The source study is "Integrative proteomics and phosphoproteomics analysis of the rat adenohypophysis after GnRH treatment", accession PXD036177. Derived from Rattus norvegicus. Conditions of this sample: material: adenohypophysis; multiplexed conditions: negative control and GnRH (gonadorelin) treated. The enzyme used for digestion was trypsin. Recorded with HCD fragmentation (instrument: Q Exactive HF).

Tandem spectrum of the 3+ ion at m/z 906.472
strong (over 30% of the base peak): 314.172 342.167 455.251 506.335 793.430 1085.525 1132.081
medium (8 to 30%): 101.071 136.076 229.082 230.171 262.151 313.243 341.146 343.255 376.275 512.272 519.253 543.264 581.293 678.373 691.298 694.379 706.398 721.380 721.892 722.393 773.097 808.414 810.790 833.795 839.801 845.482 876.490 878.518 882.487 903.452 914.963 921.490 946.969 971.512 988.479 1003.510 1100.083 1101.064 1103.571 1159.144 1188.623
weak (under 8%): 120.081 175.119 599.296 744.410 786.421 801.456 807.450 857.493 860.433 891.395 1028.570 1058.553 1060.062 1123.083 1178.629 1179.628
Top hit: [+42.0106]-ADLLGSILSSM[+15.9949]EK[+229.1629]PPSLGDQESR
Match confidence: near certain
Calculated monoisotopic mass: 2716.3792 Da
Organism: Rattus norvegicus
Stretches of unproven order: A1-D2, S10-M11, P15-L17, G18-D19, Q20-E21
Peak annotations: 342.167 = b_3; 1085.525 = y_10; 455.251 = b_4; 1132.081 = y_19^2+; 314.172 = a_3; 543.264 = y_10^2+; 230.171 = whole tag; 581.293 = b_6-H2O; 1003.510 = y_16^2+; 694.379 = b_7-H2O; 512.272 = b_5; 946.969 = y_15^2+; 971.512 = y_16-CH4SO^2+; 1100.083 = b_19^2+; 519.253 = y_4; 229.082 = b_2; 914.963 = y_15-CH4SO^2+; 722.393 = y_11^2+ iso1; 721.892 = y_11^2+; 1188.623 = y_20^2+; 903.452 = y_14^2+; 721.380 = int SM[+15.9949]EK[+229.1629]; 1103.571 = y_18^2+; 988.479 = y_9; 262.151 = y_2; 101.071 = imm Q; 691.298 = y_6; 599.296 = b_6; 1179.628 = y_20-H2O^2+; 786.421 = y_12^2+; 1060.062 = y_17^2+; 1123.083 = y_19-H2O^2+; 175.119 = y_1